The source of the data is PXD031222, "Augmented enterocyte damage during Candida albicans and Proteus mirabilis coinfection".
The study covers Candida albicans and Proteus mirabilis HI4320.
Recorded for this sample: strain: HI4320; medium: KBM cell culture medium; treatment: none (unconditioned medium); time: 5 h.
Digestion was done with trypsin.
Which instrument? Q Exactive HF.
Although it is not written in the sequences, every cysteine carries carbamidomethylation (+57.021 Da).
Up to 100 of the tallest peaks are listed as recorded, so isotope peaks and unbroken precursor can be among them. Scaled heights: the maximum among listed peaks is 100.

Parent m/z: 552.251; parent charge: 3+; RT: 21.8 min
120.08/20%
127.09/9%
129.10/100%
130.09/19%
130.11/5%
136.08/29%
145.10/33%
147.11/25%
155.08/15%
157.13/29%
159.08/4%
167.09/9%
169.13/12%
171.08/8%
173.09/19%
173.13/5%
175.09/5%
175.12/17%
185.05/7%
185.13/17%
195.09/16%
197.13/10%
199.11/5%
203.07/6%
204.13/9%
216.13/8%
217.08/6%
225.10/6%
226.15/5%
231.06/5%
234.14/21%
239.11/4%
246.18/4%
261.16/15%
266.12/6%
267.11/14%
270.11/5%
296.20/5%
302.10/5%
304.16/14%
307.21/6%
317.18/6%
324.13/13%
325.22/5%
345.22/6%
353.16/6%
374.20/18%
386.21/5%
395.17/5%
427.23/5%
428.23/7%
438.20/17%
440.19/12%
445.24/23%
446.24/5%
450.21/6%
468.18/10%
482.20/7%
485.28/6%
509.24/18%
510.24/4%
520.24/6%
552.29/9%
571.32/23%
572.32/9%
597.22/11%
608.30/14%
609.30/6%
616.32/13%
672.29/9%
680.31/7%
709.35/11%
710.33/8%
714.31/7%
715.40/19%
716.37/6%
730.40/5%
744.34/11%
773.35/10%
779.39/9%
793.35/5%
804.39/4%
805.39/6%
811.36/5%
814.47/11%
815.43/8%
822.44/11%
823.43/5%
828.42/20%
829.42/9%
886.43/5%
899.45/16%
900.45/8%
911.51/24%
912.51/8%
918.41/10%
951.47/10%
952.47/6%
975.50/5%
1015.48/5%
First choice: ATDSAGHELTYAGM[+15.9949]SK, probability 0.99
Mods: oxidation on M14; Formula: C68H107N19O27S; Share of listed intensity explained: 42%; Cleavages seen: 9 of 15; Protein: Leucine--tRNA ligase (leuS, B4EV14); Residues: 604-619; Organism: Proteus mirabilis; Residues whose order the peaks leave open: A1-T2, D3-H7, G13-M14
Assignments: 129.10 = y1-H2O; 145.10 = a2; 136.08 = immonium Y; 147.11 = y1; 445.24 = y5-CH4SO; 234.14 = y2; 173.09 = b2; 130.09 = y1-NH3; 374.20 = y4-CH4SO; 509.24 = y5; 438.20 = y4; 155.08 = b2-H2O; 608.30 = y6-CH4SO; 324.13 = GHE internal; 709.35 = y7-CH4SO; 822.44 = y8-CH4SO; 773.35 = y7; 672.29 = y6; 216.13 = y2-H2O; 266.12 = AGH internal; 317.18 = y3-CH4SO; 353.16 = SAGH internal; 609.30 = y6-CH4SO 13C; 1015.48 = y9; 886.43 = y8; 270.11 = b3-H2O; 130.11 = y1-H2O 13C; 395.17 = AGHE internal; 510.24 = y5 13C